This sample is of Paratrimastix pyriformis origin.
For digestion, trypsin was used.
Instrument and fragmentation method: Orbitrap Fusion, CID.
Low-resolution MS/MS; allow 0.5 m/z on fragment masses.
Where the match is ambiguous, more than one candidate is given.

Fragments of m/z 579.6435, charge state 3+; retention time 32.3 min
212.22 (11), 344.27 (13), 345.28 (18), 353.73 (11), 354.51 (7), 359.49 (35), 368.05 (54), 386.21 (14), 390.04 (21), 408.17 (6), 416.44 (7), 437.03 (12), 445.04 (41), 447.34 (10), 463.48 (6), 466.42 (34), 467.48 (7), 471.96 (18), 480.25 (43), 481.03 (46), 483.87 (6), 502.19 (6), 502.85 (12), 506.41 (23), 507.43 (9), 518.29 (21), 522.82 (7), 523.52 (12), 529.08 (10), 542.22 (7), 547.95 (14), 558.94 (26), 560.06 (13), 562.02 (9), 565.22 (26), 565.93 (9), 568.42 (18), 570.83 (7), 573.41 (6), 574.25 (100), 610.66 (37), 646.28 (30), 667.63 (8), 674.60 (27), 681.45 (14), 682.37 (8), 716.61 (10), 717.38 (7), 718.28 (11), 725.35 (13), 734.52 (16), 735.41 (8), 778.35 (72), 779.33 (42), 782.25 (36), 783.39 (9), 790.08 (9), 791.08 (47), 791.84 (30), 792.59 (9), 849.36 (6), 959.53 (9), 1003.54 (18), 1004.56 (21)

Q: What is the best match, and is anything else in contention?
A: [+229.1629]-RHPNPGAPYAGTNR (99%)

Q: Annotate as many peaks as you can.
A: y7 = 778.35, b4^2 = 368.05, b7^2 = 480.25, y7 13C = 779.33, b6^2 = 445.04, b9^2 = 610.66, b13^2 = 782.25, b10^2 = 646.28, b11^2 = 674.60, y5 = 518.29, y7^2 or y3 = 390.04, y10 = 1003.54, b4 = 734.52, b1 = 386.21, y6 = 681.45, b12^2 = 725.35, b2 = 523.52, y4 = 447.34, b8^2 = 529.08, b7 = 959.53, y6 13C = 682.37, b4 13C = 735.41, y10^2 = 502.19, y8 = 849.36

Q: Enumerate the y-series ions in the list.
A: y4, y5, y6, y7, y8 and y10.